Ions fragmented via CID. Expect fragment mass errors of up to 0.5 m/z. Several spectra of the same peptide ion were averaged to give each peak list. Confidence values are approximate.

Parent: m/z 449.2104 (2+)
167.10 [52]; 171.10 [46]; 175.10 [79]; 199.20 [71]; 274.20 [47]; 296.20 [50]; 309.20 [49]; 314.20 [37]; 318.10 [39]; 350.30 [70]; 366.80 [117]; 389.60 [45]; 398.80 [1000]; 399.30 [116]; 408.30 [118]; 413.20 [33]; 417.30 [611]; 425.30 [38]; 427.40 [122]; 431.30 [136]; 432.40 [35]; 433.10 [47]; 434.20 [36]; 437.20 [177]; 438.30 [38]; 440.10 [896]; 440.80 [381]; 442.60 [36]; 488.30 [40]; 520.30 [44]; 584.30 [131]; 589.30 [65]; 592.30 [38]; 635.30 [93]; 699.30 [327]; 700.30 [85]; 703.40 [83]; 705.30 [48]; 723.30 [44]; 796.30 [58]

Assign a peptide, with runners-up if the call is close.
TPDM(+15.99)YVR (confidence 99%)

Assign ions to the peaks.
  171.10 a2
  175.10 y1
  199.20 b2
  274.20 y2
  296.20 b3-18
  314.20 b3
  350.30 y5(2+)
  398.80 y6(2+)
  437.20 y3
  438.30 y3 13C
  440.10 prec-18(2+)
  584.30 y4
  699.30 y5
  700.30 y5 13C
  705.30 b6-18
  723.30 b6
  796.30 y6

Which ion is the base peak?
That peak, m/z 398.80, is y6(2+): the last 6 residues (PDMYVR), charge 2+.

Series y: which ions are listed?
y1, y2, y3, y4, y5 and y6.